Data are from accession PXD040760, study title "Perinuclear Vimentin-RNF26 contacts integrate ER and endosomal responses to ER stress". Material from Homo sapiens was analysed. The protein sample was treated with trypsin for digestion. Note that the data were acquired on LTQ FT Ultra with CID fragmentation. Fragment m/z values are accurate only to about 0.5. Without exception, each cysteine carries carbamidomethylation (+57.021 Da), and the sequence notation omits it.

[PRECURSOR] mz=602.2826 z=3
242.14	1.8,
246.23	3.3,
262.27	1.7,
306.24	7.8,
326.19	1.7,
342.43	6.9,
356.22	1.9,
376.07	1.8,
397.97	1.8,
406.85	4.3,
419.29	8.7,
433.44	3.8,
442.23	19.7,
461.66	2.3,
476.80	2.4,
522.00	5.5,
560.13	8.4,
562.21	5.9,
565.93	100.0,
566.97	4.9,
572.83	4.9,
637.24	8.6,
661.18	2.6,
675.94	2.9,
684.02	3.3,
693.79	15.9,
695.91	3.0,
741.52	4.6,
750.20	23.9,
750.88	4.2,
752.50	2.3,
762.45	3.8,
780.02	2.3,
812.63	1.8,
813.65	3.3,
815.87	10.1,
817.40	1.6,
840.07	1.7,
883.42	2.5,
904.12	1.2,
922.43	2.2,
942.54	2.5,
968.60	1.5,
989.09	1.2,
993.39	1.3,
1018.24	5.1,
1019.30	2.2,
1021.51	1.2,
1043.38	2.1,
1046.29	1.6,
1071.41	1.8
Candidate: HLCLCQACTEILMR (almost certain, 99%)
Modifications: only the fixed ones
Elemental formula: C73H125N23O22S4
Mass error: +0.4 ppm
Source protein: E3 ubiquitin-protein ligase RNF26 (RNF26, Q9BY78)
Residues the ladder does not order: H1-Q6
Explained peaks:
306.24,y2
406.85,b6²⁺
419.29,y3
442.23,b7²⁺
461.66,y7²⁺
572.83,b9²⁺
637.24,b10²⁺
693.79,b11²⁺
741.52,b12-H2O²⁺
750.20,b12²⁺
762.45,y6
815.87,b13²⁺
883.42,b7
922.43,y7
1043.38,b8